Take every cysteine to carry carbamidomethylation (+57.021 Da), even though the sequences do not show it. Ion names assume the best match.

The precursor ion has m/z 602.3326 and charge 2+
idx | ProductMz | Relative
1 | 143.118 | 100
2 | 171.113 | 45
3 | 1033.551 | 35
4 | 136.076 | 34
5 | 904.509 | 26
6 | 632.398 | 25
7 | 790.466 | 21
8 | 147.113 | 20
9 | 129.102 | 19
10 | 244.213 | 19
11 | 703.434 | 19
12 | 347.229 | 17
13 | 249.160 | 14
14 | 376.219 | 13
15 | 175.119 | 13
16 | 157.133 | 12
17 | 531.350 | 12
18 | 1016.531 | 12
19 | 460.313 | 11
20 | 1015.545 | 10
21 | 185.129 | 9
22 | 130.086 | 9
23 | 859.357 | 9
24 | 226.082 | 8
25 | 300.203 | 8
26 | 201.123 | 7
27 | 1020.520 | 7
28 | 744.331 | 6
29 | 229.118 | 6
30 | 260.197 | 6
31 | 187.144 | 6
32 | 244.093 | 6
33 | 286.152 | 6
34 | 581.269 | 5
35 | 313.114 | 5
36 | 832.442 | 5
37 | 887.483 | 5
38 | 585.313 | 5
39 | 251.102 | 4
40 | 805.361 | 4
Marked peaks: y1 +K (147.113) | y2 +I (260.197) | y3 +S (347.229) | y4 +L (460.313) | y5 +A (531.350) | y6 +T (632.398) | y7 +A (703.434) | y8 +S (790.466) | y9 +N (904.509) | y10 +E (1033.551) | b2 +AV (171.113) | y1-H2O (129.102) | y1-NH3 (130.086) | y9-NH3 (887.483) | y10-H2O (1015.545) | y10-NH3 (1016.531) | a2 (143.118) | int(AL-CO) (157.133) | int(AL) (185.129) | int(LS) (201.123) | int(EN-H2O) (226.082) | int(VE) (229.118) | int(EN) (244.093)
Top hit: AVENSATALSIK
Estimated probability: 99%
Could also be: nothing close
Mods: none | Formula: C51H90N14O19 | Calculated monoisotopic mass: 1202.6507 Da | Precursor mass error: -0.0 ppm | Explained intensity: 73% | Cleavages seen: 10 of 11 | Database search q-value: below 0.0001 | Order taken from the database: A1-V2

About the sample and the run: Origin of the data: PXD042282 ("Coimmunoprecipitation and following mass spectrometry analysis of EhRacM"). The biological source of the sample is Entamoeba histolytica HM-1:IMSS. Experimental condition: strain: HM-1:IMSS; material: trophozoites; genotype: empty vector (pEhEx-HA mock); treatment: DSP crosslinking; medium: BIS medium; extract: anti-HA co-immunoprecipitation eluate. Digest: trypsin. Instrument | Orbitrap Fusion Lumos.